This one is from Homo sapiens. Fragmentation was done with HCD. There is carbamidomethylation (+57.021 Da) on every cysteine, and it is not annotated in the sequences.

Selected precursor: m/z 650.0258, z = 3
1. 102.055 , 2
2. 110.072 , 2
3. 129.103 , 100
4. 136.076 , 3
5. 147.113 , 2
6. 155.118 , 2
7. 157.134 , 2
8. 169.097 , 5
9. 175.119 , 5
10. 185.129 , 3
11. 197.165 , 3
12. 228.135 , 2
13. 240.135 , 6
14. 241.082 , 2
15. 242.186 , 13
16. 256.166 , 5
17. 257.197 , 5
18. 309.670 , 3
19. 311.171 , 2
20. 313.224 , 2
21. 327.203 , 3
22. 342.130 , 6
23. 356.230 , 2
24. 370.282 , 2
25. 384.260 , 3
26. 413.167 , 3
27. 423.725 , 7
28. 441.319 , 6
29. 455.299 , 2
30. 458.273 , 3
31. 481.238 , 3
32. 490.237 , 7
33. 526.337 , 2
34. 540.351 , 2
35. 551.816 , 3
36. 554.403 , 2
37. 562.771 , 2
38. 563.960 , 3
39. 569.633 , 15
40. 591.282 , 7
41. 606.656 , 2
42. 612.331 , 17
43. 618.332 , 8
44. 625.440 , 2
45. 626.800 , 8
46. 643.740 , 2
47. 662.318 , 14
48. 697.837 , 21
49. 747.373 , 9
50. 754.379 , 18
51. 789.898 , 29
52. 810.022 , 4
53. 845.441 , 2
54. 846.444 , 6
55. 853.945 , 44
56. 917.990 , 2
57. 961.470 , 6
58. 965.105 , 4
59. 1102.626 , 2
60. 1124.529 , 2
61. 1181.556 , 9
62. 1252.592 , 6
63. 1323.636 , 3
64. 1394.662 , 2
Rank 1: LKKALAAAGYDVEKNNSR
Estimated probability: 0.99
Modified residues: none
Molecular formula: C84H142N26O27
Calculated mass: 1947.0538 Da
Error: +0.9 ppm
Explained intensity: 66%
Bond coverage: 15 of 17
Measured neutral mass: 1947.056 Da
Order not shown by the fragments: N15-S17
What each peak is: 102.055 (imm E) | 136.076 (imm Y) | 157.134 (internal AL-CO) | 175.119 (y1) | 185.129 (internal AL) | 242.186 (b2) | 256.166 (internal ALA) | 257.197 (internal KK) | 309.670 (y5^2) | 313.224 (b6^2) | 327.203 (internal ALAA) | 370.282 (b3) | 384.260 (b8^2) | 423.725 (y7^2) | 441.319 (b4) | 481.238 (y8^2) | 490.237 (y4) | 551.816 (b11^2) | 554.403 (b5) | 562.771 (y9^2) | 569.633 (y16^3) | 591.282 (y10^2) | 612.331 (y17^3) | 618.332 (y5) | 625.440 (b6) | 626.800 (y11^2) | 662.318 (y12^2) | 697.837 (y13^2) | 747.373 (y6) | 754.379 (y14^2) | 789.898 (y15^2) | 846.444 (y7) | 853.945 (y16^2) | 917.990 (y17^2) | 961.470 (y8) | 1102.626 (b11) | 1124.529 (y9) | 1181.556 (y10) | 1252.592 (y11) | 1323.636 (y12) | 1394.662 (y13)